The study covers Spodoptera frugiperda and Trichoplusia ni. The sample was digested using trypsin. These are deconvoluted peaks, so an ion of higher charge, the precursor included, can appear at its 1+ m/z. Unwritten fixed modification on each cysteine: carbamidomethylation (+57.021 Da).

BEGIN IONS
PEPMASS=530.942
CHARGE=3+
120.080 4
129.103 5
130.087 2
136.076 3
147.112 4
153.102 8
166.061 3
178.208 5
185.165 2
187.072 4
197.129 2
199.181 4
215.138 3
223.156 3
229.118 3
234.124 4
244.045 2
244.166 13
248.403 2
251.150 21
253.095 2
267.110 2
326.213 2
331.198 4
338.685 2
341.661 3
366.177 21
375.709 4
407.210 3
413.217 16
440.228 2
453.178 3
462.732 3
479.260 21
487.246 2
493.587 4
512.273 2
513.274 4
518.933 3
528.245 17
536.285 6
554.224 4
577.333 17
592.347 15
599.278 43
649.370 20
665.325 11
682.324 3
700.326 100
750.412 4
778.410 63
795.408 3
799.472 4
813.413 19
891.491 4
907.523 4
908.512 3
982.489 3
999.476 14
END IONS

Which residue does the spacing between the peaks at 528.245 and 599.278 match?
The spacing comes out at 71.033. That corresponds to alanine (A), residue mass 71.037.

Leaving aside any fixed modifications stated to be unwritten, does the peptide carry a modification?
No, none to report.

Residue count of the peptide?
The peptide has 14 residues.

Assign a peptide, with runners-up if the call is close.
LHDLLGELTADHEK
Reliability: 99%

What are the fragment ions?
- 147.112: y1
- 413.217: y3
- 528.245: y4
- 599.278: y5
- 700.326: y6
- 813.413: y7
- 407.210: y7 2+
- 999.476: y9
- 251.150: b2
- 366.177: b3
- 479.260: b4
- 592.347: b5
- 649.370: b6
- 778.410: b7
- 891.491: b8
- 129.103: y1-H2O
- 130.087: y1-NH3
- 682.324: y6-H2O
- 341.661: y6-H2O 2+
- 795.408: y7-H2O
- 223.156: a2
- 750.412: a7
- 187.072: internal-GE
- 197.129: internal-LT-H2O
- 215.138: internal-LT
- 229.118: internal-DL
- 253.095: internal-HD
- 267.110: internal-HE

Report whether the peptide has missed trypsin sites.
No missed cleavages.

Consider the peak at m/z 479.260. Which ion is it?
m/z 479.260 = b4; the first 4 residues (LHDL), charge 1+.

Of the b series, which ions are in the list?
b2, b3, b4, b5, b6, b7 and b8.